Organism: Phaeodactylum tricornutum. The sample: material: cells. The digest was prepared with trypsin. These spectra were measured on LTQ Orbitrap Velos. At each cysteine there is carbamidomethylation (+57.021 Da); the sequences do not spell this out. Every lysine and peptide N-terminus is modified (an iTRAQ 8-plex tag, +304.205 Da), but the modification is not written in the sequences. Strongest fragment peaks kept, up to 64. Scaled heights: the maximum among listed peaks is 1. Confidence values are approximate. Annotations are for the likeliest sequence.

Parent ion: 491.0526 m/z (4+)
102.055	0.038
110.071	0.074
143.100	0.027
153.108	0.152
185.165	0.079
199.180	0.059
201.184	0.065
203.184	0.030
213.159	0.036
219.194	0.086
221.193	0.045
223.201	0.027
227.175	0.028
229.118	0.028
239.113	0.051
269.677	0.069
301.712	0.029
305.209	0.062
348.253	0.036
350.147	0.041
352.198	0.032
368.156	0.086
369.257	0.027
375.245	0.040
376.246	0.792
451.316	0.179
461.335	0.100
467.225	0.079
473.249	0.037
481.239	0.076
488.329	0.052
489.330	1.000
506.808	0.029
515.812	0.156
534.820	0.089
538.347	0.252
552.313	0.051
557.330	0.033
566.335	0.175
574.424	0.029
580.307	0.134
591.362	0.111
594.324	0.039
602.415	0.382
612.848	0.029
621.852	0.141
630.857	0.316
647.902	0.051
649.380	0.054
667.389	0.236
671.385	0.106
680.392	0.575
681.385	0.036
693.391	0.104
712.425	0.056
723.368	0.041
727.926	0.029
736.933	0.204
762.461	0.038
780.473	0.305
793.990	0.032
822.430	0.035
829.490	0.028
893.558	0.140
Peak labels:
- b2, 489.330
- b1, 376.246
- y9²⁺, 680.392
- b3, 602.415
- y8²⁺, 630.857
- y4, 780.473
- y2, 538.347
- y3, 667.389
- y10²⁺, 736.933
- y1, 451.316
- y7²⁺, 566.335
- y6²⁺, 515.812
- y8-H2O²⁺, 621.852
- y5, 893.558
- b8²⁺, 591.362
- y9-H2O²⁺, 671.385
- a2, 461.335
- b7²⁺, 534.820
- internal-ETH, 368.156
- internal-LV-CO, 185.165
- internal-VETH, 467.225
- internal-ETHL, 481.239
- Imm-H, 110.071
- y2²⁺, 269.677
- whole tag, 305.209
- internal-LL-CO, 199.180
- b10²⁺, 712.425
- y3-H2O, 649.380
- internal-TH, 239.113
- b9²⁺, 647.902
- internal-ETH-H2O, 350.147
- y4-H2O, 762.461
- Imm-E, 102.055
- internal-LV, 213.159
- a1, 348.253
- y7-H2O²⁺, 557.330
- internal-THL, 352.198
- y6-H2O²⁺, 506.808
- a3, 574.424
- y10-H2O²⁺, 727.926
- internal-LL, 227.175
- internal-VE, 229.118
Suggested sequence: ALLVETHLLESK
Match confidence: 99%
PTMs: only the fixed ones | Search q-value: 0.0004 | Taxon: Phaeodactylum tricornutum | Neutral mass: 1960.181 Da